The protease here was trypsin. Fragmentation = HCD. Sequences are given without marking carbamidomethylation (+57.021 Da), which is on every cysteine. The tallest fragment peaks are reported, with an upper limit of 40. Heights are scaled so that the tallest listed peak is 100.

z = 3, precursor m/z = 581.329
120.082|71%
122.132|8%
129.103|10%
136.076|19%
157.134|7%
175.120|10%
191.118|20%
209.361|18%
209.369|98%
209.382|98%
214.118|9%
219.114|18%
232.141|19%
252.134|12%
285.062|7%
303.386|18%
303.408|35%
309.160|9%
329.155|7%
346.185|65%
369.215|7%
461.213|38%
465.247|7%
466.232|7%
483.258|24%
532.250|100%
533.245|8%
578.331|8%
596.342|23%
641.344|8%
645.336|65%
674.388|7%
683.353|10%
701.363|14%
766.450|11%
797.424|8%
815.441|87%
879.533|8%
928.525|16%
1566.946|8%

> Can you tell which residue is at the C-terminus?
It is arginine (R).

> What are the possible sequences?
FAPATVNLLGLLADNGR [99%]

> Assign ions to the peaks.
532.250	y5
815.441	y8
120.082	imm(F)
346.185	y3
645.336	y6
461.213	y4
483.258	PATVN internal
596.342	PATVNL internal
191.118	a2
232.141	y2
219.114	b2
928.525	y9
701.363	b7
683.353	b7-H2O
175.120	y1
214.118	VN internal
797.424	b8-NH3
578.331	y11²⁺
369.215	PATV internal
329.155	y3-NH3

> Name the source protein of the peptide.
ATP synthase subunit O, mitochondrial (ATPsynO, Q24439), residues 97 to 113; the same sequence is also encoded elsewhere (other genes: 1).

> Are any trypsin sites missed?
None.

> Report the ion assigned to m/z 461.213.
The peak at m/z 461.213 belongs to y4, i.e. the last 4 residues (DNGR), charge 1+.